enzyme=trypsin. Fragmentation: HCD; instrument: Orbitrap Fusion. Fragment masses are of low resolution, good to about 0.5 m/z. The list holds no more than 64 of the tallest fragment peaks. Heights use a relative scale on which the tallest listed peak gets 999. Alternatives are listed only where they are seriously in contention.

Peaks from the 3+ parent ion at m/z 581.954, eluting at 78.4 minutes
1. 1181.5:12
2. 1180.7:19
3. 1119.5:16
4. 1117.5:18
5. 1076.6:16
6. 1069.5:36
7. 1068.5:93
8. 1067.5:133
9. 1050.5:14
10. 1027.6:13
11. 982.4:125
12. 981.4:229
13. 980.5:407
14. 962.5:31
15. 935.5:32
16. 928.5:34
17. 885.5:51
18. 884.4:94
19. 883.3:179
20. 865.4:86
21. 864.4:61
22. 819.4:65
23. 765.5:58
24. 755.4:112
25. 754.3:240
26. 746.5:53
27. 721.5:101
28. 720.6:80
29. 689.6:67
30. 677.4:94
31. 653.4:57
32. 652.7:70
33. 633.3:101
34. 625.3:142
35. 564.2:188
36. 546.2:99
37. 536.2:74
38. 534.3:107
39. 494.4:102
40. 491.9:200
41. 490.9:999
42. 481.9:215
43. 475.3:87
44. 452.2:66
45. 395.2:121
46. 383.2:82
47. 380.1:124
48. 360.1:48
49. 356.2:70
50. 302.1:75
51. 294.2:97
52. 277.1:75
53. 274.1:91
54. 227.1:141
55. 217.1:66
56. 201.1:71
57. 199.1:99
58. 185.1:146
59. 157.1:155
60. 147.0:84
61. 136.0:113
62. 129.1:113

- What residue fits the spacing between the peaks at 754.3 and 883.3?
  The residue matching the gap of 129.0 is glutamate (E), residue mass 129.0.

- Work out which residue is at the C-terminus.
  Lysine, symbol K.

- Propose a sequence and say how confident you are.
  LASEYLSPEEMVTFK
Estimated probability: 0.99

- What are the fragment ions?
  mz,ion
147.0,y1
294.2,y2
395.2,y3
625.3,y5
754.3,y6
883.3,y7
980.5,y8
490.9,y8²⁺
1067.5,y9
534.3,y9²⁺
1180.7,y10
185.1,b2
201.1,b4²⁺
564.2,b5
677.4,b6
1119.5,b10
129.1,y1-H2O
277.1,y2-NH3
865.4,y7-H2O
481.9,y8-H2O²⁺
546.2,b5-H2O
157.1,a2
536.2,a5
383.2,b4-H2O or b7²⁺
136.0,Y immonium
755.4,y6 M+1
884.4,y7 M+1
981.4,y8 M+1
1068.5,y9 M+1
1181.5,y10 M+1

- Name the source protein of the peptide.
  U4/U6.U5 tri-snRNP-associated protein 1 (Sart1, Q9Z315), residues 386 to 400.